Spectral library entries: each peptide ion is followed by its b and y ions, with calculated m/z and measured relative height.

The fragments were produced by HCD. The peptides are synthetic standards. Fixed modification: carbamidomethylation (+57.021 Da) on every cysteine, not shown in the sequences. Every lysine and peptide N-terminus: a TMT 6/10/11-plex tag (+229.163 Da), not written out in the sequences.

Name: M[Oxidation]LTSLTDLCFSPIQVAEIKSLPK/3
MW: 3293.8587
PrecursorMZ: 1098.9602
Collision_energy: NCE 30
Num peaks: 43
376.2757 9 y(1)
377.2056 13 b(1)
473.3285 100 y(2)
490.2897 9 b(2)
515.8549 11 y(5) 2+
572.3969 18 y(6) 2+
586.4125 13 y(3)
591.3373 11 b(3)
636.9182 12 y(7) 2+
672.4368 27 y(8) 2+
673.4446 32 y(4)
678.3694 10 b(4)
721.9709 11 y(9) 2+
786.0002 18 y(10) 2+
791.4534 16 b(5)
891.0687 60 y(12) 2+
892.5011 11 b(6)
934.5847 29 y(13) 2+
1007.5281 35 b(7)
1008.1189 18 y(14) 2+
1030.7025 26 y(5)
1088.1343 23 y(15) 2+
1120.6122 26 b(8)
1143.7865 14 y(6)
1144.6763 46 y(16) 2+
1202.1897 15 y(17) 2+
1252.7136 28 y(18) 2+
1272.8291 18 y(7)
1280.6428 19 b(9)
1309.2556 9 y(19) 2+
1311.7180 20 b(19) 2+
1343.8662 35 y(8)
1352.7716 14 y(20) 2+
1355.2340 11 b(20) 2+
1403.2954 24 y(21) 2+
1411.7760 32 b(21) 2+
1427.7112 12 b(10)
1442.9347 10 y(9)
1459.8375 9 y(22) 2+
1460.3024 10 b(22) 2+
1514.7432 23 b(11)
1724.8800 4 b(13)
1781.1301 6 y(12)

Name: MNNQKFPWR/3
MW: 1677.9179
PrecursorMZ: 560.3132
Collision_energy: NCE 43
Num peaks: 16
159.0894 15 immonium W
175.1190 100 y(1)
361.2107 35 b(1)
458.2510 42 y(3)
475.2536 25 b(2)
481.7923 2 y(5) 2+
537.8101 65 b(5) 2+
545.8216 4 y(6) 2+
589.2966 19 b(3)
602.8431 7 y(7) 2+
605.3195 18 y(4)
611.3444 19 b(6) 2+
659.8707 9 b(7) 2+
717.3551 16 b(4)
752.9104 9 b(8) 2+
962.5773 4 y(5)

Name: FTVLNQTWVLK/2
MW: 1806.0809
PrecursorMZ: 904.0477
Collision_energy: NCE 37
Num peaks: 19
376.2757 100 y(1)
377.2386 22 b(1)
478.2863 37 b(2)
489.3598 37 y(2)
577.3547 37 b(3)
588.4282 20 y(3)
690.4388 27 b(4)
774.5075 16 y(4)
804.4817 22 b(5)
875.5552 20 y(5)
932.5403 16 b(6)
1003.6138 10 y(6)
1033.5880 20 b(7)
1117.6567 14 y(7)
1219.6672 8 b(8)
1230.7407 8 y(8)
1318.7357 8 b(9)
1329.8092 4 y(9)
1431.8197 10 b(10)

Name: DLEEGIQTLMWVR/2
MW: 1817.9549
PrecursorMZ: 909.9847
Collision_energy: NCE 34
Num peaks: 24
175.1190 83 y(1)
274.1874 12 y(2)
345.1971 100 b(1)
458.2812 36 b(2)
460.2667 16 y(3)
587.3238 51 b(3)
591.3072 12 y(4)
704.3912 7 y(5)
716.3664 37 b(4)
773.3879 30 b(5)
805.4389 10 y(6)
886.4719 27 b(6)
933.4975 14 y(7)
1014.5305 11 b(7)
1046.5815 4 y(8)
1103.6030 24 y(9)
1115.5781 9 b(8)
1228.6622 9 b(9)
1232.6456 16 y(10)
1359.7028 10 b(10)
1361.6882 11 y(11)
1474.7722 9 y(12)
1545.7821 1 b(11)
1644.8505 2 b(12)